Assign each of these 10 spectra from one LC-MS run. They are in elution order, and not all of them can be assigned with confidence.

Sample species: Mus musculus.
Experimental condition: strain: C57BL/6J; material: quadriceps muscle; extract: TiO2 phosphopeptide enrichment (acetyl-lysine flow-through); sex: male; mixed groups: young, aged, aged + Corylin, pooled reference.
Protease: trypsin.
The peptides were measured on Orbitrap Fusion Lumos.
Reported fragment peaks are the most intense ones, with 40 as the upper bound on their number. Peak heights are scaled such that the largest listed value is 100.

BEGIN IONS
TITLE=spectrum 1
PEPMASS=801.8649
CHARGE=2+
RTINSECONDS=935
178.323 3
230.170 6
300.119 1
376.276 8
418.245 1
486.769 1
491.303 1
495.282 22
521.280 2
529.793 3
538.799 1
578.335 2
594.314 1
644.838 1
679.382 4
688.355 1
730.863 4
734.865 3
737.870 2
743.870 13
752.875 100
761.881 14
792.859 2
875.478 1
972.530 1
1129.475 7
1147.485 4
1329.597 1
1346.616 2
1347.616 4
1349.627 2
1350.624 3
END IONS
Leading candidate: [Acetyl]-SSTES[Phospho]PGRTSDK[TMT6plex] - confident
Calculated mass: 1601.7137 Da; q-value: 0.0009; Observed mass: 1601.715 Da; Order not shown by the fragments: S1-S5, P6-R8
Matched peaks: precursor-98^2 = 752.875; y7^2 = 495.282; y1 = 376.276; b11-98 = 1129.475; tag ion = 230.170; y4 = 679.382; y8-98^2 = 529.793; y3 = 578.335; precursor-18^2 = 792.859; y6-17 = 875.478; b3-18 = 300.119; y9-98^2 = 594.314; y7-17^2 = 486.769; y7-17 = 972.530; y10-98^2 = 644.838; y2 = 491.303; y11-98^2 = 688.355

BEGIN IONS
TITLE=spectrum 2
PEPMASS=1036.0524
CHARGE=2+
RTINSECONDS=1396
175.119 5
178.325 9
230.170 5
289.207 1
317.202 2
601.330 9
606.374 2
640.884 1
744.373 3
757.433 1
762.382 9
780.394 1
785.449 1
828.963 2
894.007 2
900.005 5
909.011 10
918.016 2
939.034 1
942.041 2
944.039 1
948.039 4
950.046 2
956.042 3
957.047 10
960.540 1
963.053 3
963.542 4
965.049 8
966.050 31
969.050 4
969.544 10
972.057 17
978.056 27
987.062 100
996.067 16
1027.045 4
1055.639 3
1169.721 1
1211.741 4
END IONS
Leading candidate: [TMT6plex]-SSTTSS[Phospho]PK[TMT6plex]RPSLER - probable
Calculated mass: 2070.0876 Da; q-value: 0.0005; Observed mass: 2070.090 Da; Order not shown by the fragments: S2-S6, P7-K8, P10-E13
Matched peaks: precursor-98^2 = 987.062; y5 = 601.330; b6-98 = 762.382; b13-98^2 = 900.005; y1 = 175.119; tag ion = 230.170; y8 = 1211.741; precursor-18^2 = 1027.045; b1 = 317.202; y8^2 = 606.374; y13-98^2 = 828.963; y6 = 757.433; y12-98^2 = 785.449; a1 = 289.207; y9-98^2 = 640.884

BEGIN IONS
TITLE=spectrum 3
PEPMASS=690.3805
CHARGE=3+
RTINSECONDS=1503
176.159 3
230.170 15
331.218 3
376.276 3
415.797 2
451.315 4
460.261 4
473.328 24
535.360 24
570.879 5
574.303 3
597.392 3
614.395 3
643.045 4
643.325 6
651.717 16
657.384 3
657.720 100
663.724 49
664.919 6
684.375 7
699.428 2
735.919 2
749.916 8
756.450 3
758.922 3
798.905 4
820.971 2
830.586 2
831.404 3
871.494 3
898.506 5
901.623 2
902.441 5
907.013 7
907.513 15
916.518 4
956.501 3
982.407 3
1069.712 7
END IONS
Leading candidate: [TMT6plex]-TENS[Phospho]TSAPAAK[TMT6plex]PK[TMT6plex] - probable
Calculated mass: 2068.1174 Da; Observed mass: 2068.120 Da; Order not shown by the fragments: P8-A9
Matched peaks: precursor-98^3 = 657.720; y6^2 = 535.360; y2 = 473.328; tag ion = 230.170; b11-98^2 = 749.916; y6 = 1069.712; precursor-18^3 = 684.375; b4-98 = 643.325; y9^2 = 664.919; b7-98 = 902.441; y7^2 = 570.879; y4^2 = 451.315; b2 = 460.261; b11^2 = 798.905; b1 = 331.218; y1 = 376.276; b3 = 574.303; y8^2 = 614.395; int PAAK[TMT6plex] = 597.392; b6-98 = 831.404; y11-98^2 = 756.450; b7-18 = 982.407; y3^2 = 415.797; y4 = 901.623; y3 = 830.586; y12-98^2 = 820.971; y10-98^2 = 699.428

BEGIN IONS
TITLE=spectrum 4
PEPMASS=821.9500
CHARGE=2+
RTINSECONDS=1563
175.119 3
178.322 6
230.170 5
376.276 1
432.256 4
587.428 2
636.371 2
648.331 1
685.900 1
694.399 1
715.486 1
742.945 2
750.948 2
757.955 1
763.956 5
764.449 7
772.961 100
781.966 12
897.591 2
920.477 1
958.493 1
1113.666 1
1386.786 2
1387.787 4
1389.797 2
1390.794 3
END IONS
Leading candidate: [TMT6plex]-K[TMT6plex]QLS[Phospho]SEGTVR - confident
Calculated mass: 1641.8857 Da; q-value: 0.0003; Observed mass: 1641.885 Da; Order not shown by the fragments: L3-S4, S5-E6, G7-V9
Matched peaks: precursor-98^2 = 772.961; tag ion = 230.170; y4 = 432.256; y1 = 175.119; b1 = 587.428; b4-98 = 897.591; b8-98^2 = 636.371; b2 = 715.486; b6-98 = 1113.666; y6 = 648.331; y9-98 = 958.493; b9-98^2 = 685.900

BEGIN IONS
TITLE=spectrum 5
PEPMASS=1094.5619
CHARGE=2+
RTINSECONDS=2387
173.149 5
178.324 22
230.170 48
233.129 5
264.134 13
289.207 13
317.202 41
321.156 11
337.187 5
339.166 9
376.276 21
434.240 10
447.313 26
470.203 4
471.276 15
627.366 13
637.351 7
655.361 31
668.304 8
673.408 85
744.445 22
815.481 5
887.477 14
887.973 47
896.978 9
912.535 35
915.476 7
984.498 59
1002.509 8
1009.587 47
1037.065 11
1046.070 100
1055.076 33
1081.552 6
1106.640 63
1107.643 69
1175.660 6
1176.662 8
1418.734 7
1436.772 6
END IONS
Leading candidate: [TMT6plex]-SPGPSPYS[Phospho]PPPAAPEAK[TMT6plex] - confident
Calculated mass: 2187.1019 Da; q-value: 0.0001; Observed mass: 2187.109 Da; Order not shown by the fragments: P2-G3, P4-S5, P6-Y7, P14-E15
Matched peaks: y4 = 673.408; y9 13C = 1107.643; y9 = 1106.640; b8-98 = 984.498; tag ion = 230.170; y8 = 1009.587; b1 = 317.202; y7 = 912.535; b5 = 655.361; y2 = 447.313; y5 = 744.445; y1 = 376.276; b3 = 471.276; y16-98^2 = 887.477; a5 = 627.366; a1 = 289.207; int PPPAA = 434.240; int PGPS = 339.166; y10-98 13C = 1176.662; b7 = 915.476; b5-18 = 637.351; y10-98 = 1175.660; b9-98 = 1081.552; int PPAA = 337.187; y6 = 815.481

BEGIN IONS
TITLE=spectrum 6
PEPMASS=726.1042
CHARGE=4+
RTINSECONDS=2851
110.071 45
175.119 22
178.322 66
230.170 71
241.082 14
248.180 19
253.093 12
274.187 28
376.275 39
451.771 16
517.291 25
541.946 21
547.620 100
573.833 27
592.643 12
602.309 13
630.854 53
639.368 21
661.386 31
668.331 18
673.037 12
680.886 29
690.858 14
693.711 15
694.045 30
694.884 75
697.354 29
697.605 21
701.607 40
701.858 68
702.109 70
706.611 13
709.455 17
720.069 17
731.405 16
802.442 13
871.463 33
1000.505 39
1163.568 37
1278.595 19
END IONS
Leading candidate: [TMT6plex]-GK[TMT6plex]EEMLNQHDYES[Phospho]ASLQEVR - confident
Calculated mass: 2900.3781 Da; Observed mass: 2900.388 Da; Order not shown by the fragments: G1-E4, H9-D10, Y11-S13, S15-E18
Matched peaks: b10^3 = 547.620; b8^2 = 694.884; tag ion = 230.170; precursor-98^4 13C2 = 702.109; precursor-98^4 13C = 701.858; b7^2 = 630.854; imm. H = 110.071; precursor-98^4 = 701.607; y9-98 = 1000.505; y10-98 = 1163.568; y8-98 = 871.463; y2 = 274.187; b6^2 = 573.833; b5^2 = 517.291; y1 = 175.119; y11-98 = 1278.595; b4^2 = 451.771; y6 = 731.405; y7 = 802.442; int HD = 253.093

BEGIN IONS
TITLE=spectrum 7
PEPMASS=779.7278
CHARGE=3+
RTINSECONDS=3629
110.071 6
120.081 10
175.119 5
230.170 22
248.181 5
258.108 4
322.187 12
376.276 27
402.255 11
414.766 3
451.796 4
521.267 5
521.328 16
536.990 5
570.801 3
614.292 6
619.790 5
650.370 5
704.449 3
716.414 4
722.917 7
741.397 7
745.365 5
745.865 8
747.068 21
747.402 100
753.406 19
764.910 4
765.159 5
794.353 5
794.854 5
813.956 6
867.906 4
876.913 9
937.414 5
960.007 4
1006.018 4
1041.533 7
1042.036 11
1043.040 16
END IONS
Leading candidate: [TMT6plex]-FK[TMT6plex]VS[Phospho]GLTEGHEYEFR - probable; [TMT6plex]-FK[TMT6plex]VSGLT[Phospho]EGHEYEFR - unlikely
Same sequence; the site is what is uncertain.
Calculated mass: 2336.1608 Da; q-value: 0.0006; Observed mass: 2336.162 Da; Order not shown by the fragments: F1-E8, G9-E11, Y12-E13
Matched peaks for the first candidate: tag ion = 230.170; precursor-98^3 = 747.068; y2 = 322.187; imm. F = 120.081; imm. H = 110.071; y4 = 614.292; y1 = 175.119; y7 = 937.414; b4-98^2 = 451.796

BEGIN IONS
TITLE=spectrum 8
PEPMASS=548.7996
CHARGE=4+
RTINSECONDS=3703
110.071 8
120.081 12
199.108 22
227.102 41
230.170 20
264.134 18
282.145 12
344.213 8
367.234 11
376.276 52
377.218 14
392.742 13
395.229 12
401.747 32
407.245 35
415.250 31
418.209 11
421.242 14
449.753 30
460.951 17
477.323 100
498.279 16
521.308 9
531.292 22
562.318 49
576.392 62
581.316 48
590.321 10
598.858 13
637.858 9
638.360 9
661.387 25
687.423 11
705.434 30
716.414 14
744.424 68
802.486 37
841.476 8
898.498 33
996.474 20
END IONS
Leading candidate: [TMT6plex]-NAFVT[Phospho]PGPPSIPEVTK[TMT6plex] - confident
Calculated mass: 2191.1696 Da; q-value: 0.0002; Observed mass: 2191.169 Da; Order not shown by the fragments: T5-G7, P8-I11
Matched peaks: y2 = 477.323; b5-98 = 744.424; y3 = 576.392; y1 = 376.276; b3 = 562.318; int PE = 227.102; y5 = 802.486; b7-98 = 898.498; y5^2 = 401.747; b2 = 415.250; y4 = 705.434; b4 = 661.387; int PE-28 = 199.108; tag ion = 230.170; b7 = 996.474; int PPS-18 = 264.134; y5-18^2 = 392.742; y9^2 = 598.858; int PPSI = 395.229; imm. F = 120.081; int PPS = 282.145; y4-18 = 687.423; b1 = 344.213; b6-98 = 841.476

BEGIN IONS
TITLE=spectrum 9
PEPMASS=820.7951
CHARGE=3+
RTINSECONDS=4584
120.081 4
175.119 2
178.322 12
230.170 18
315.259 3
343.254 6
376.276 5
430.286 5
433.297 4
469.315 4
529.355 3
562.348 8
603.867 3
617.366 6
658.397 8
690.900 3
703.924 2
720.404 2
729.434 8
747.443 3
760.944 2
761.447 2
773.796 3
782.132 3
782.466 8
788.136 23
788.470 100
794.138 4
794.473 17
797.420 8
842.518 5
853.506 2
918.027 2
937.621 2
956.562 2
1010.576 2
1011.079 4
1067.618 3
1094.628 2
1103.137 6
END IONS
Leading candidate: [TMT6plex]-LSVEALNSLT[Phospho]GEFK[TMT6plex]GK[TMT6plex] - likely; [TMT6plex]-LSVEALNS[Phospho]LTGEFK[TMT6plex]GK[TMT6plex] - unlikely
Same sequence; the site is what is uncertain.
Observed mass: 2459.363 Da
Matched peaks for the first candidate: precursor-98^3 = 788.136; tag ion = 230.170; b4 = 658.397; y6^2 = 562.348; b5 = 729.434; b1 = 343.254; b2 = 430.286; y1 = 376.276; b6 = 842.518; y2 = 433.297; y4^2 = 469.315; y15-98^2 13C = 1011.079; imm. F = 120.081; b3 = 529.355; a1 = 315.259; y7-98^2 = 603.867; b7 = 956.562; y9-98^2 = 703.924; y10-98^2 13C = 761.447; y10-98^2 = 760.944; y4 = 937.621; y15-98^2 = 1010.576

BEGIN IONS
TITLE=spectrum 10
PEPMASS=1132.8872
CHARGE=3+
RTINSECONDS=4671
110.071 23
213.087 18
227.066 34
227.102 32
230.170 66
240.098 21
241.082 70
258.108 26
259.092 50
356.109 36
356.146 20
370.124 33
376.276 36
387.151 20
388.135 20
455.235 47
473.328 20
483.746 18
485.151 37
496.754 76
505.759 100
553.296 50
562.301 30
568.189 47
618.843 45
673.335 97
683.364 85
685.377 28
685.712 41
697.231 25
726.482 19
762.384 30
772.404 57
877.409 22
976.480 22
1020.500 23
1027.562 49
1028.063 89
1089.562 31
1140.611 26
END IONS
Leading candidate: [TMT6plex]-GSSPDVHTLLEITEESDAVLVDK[TMT6plex]S[Phospho]DSD - likely; [TMT6plex]-GSSPDVHTLLEITEESDAVLVDK[TMT6plex]SDS[Phospho]D - unlikely
Same sequence; the site is what is uncertain.
Observed mass: 3395.640 Da
Matched peaks for the first candidate: b8^2 = 505.759; b5 = 673.335; b11^2 = 683.364; b8-18^2 = 496.754; int EE-18 = 241.082; tag ion = 230.170; b6 = 772.404; int EE = 259.092; b9-18^2 = 553.296; b7^2 = 455.235; b10^2 = 618.843; y8-98 = 1089.562; y5-98 = 762.384; b9^2 = 562.301; imm. H = 110.071; b17^2 = 1020.500; y6-98 = 877.409; y7-98 = 976.480; int SSPD = 387.151; int PD = 213.087